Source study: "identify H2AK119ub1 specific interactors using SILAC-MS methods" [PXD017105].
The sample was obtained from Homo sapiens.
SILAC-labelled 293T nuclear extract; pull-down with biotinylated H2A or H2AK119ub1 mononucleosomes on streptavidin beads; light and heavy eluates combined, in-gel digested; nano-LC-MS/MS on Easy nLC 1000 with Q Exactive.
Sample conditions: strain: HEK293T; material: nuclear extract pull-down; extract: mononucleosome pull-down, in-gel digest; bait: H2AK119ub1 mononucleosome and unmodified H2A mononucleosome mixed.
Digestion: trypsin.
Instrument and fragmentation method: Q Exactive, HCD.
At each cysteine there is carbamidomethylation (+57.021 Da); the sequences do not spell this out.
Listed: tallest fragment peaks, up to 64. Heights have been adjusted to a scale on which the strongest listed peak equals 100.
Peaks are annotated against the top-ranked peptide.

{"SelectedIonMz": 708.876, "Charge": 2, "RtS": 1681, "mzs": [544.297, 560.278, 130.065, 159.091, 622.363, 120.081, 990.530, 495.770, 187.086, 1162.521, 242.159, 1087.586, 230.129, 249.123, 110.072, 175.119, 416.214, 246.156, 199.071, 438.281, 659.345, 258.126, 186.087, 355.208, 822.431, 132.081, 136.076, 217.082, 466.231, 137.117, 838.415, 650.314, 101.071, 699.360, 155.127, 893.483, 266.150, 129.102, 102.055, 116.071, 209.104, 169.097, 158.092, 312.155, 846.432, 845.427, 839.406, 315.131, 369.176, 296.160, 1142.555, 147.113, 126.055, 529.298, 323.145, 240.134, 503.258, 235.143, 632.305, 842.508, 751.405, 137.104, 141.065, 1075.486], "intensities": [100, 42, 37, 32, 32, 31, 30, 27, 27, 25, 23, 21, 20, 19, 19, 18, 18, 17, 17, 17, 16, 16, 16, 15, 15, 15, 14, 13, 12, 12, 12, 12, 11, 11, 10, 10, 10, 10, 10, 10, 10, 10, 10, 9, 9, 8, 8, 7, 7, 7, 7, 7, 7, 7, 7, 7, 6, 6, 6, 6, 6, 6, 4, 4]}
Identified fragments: 155.127 is y1 +K(+8.01) | 242.159 is y2 +S | 438.281 is y4 +PV | 622.363 is y6 +PS | 751.405 is y7 +E | 893.483 is y9 +AA | 990.530 is y10 +P | 495.770 is y10^2+ | 1087.586 is y11 +P | 544.297 is y11^2+ | 217.082 is b2 +ES | 137.117 is y1-18 | 199.071 is b2-18 | 312.155 is b3-18 | 102.055 is a1 | 240.134 is internal-PAA | 266.150 is internal-PPA | 369.176 is internal-PAAE | 466.231 is internal-PPAAE
Assignment: ESLPPAAEPSPVSK(+8.01) (near certain)
Calculated mass: 1415.7388 Da; Explained intensity: 38%; Bond coverage: 9 of 13; From protein: p21-activated protein kinase-interacting protein 1 (PAK1IP1, Q9NWT1); Observed mass: 1415.737 Da; Residues whose order the peaks leave open: E1-S2, P9-S10, P11-V12